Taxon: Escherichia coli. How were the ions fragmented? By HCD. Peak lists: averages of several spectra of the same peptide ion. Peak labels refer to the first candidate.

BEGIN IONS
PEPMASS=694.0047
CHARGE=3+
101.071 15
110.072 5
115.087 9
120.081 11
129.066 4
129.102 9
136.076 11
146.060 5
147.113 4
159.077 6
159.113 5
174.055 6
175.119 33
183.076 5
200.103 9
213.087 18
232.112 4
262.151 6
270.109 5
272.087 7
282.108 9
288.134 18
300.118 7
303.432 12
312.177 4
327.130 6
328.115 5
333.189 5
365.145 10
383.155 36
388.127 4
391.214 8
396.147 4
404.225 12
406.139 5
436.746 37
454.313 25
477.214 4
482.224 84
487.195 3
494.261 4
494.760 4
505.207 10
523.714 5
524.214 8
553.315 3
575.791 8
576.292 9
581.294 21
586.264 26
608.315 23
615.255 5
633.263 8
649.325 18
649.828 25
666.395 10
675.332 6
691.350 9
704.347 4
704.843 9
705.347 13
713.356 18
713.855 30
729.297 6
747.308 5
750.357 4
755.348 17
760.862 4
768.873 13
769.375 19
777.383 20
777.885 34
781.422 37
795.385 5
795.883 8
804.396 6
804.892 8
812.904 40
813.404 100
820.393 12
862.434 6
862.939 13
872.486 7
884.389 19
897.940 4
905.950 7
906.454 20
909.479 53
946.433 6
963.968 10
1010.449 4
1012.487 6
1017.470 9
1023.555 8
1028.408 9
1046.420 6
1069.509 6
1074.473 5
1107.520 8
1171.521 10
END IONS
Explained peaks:
m/z 175.12: y1 +R
m/z 312.18: y2 +H
m/z 553.32: y4 +IQ
m/z 872.49: y6 +YR
m/z 436.75: y6(2+)
m/z 494.26: y7(2+) +D
m/z 575.79: y8(2+) +Y
m/z 649.33: y9(2+) +F
m/z 713.36: y10(2+) +Q
m/z 777.38: y11(2+) +Q
m/z 812.90: y12(2+) +A
m/z 862.43: y13(2+) +V
m/z 905.95: y14(2+) +S
m/z 270.11: b3 +GPD
m/z 704.35: y10-H2O(2+)
m/z 704.84: y10-NH3(2+)
m/z 768.87: y11-NH3(2+)
m/z 804.40: y12-NH3(2+)
m/z 755.35: b13-H2O(2+)
m/z 282.11: int. PDS-H2O
m/z 300.12: int. PDS
m/z 101.07: imm. Q
m/z 110.07: imm. H
m/z 120.08: imm. F
m/z 136.08: imm. Y
m/z 494.76: y7(2+) iso1
m/z 576.29: y8(2+) iso1
m/z 649.83: y9(2+) iso1
m/z 705.35: y10-NH3(2+) iso1
m/z 713.86: y10(2+) iso1
m/z 769.38: y11-NH3(2+) iso1
m/z 777.89: y11(2+) iso1
m/z 804.89: y12-NH3(2+) iso1
Call: GPDSVAQQFYDYRIQHR [almost certain]
Molecular formula: C92H134N28O28; Calculated monoisotopic mass: 2078.9922 Da; Bond coverage: 12 of 16